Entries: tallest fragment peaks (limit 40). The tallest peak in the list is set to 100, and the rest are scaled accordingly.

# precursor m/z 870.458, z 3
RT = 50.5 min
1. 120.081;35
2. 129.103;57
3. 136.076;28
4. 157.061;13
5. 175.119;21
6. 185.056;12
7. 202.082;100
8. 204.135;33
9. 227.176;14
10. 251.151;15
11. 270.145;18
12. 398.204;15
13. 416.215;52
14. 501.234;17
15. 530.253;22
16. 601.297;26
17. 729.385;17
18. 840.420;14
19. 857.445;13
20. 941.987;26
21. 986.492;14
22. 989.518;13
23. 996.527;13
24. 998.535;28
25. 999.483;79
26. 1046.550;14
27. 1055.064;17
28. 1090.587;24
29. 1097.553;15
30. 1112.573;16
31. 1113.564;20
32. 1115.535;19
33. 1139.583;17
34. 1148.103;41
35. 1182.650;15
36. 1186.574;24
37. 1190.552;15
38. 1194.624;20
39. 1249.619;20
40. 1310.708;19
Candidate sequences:
  SNIDALLGRLEQIAEEQKANPDGK - near certain
Modified residues: none | Chemical formula: C110H185N33O40 | Calculated monoisotopic mass: 2608.3457 Da | Share of listed intensity explained: 70% | Bonds covered: 17 of 23 | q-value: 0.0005 | From protein: RNA-binding protein Raly (Raly, Q64012) | Location: 199-222 | Organism: Mus musculus | Observed mass: 2608.352 Da
Fragment matches:
129.103,y_1-H2O+
185.056,b_2-NH3+
202.082,b_2+
204.135,y_2+
227.176,internal LL
398.204,y_4-H2O+
416.215,y_4+
501.234,b_5+
530.253,y_5+
601.297,y_6+
729.385,y_7+
840.420,y_8-NH3+
857.445,y_8+
941.987,y_17++
986.492,y_9+
989.518,y_18-H2O++
996.527,b_18-NH3++
998.535,y_18++
1046.550,y_19-NH3++
1055.064,y_19++
1090.587,y_20++
1115.535,y_10+
1139.583,y_21-NH3++
1148.103,y_21++
1182.650,b_11+
1186.574,y_11+
1194.624,b_22-H2O++
1310.708,b_12+

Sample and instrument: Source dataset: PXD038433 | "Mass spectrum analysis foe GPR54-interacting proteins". Species of origin: Mus musculus. The study asks how the GPCR Gpr54, activated by kisspeptin-10 (Kp-10), controls Src kinase activity in osteoclasts. Gpr54 was immunoprecipitated from RAW264.7 macrophage lysates with or without 20 minutes of Kp-10 treatment, and co-precipitated proteins, especially phosphatases, were identified by label-free mass spectrometry. Sample conditions: strain: RAW264.7; material: macrophage cell line whole-cell lysate; time: 20 minutes; extract: anti-Gpr54 immunoprecipitation, on-bead tryptic digest. Peptides were produced with trypsin as the protease. MS2 spectra: HCD, acquired on Q Exactive.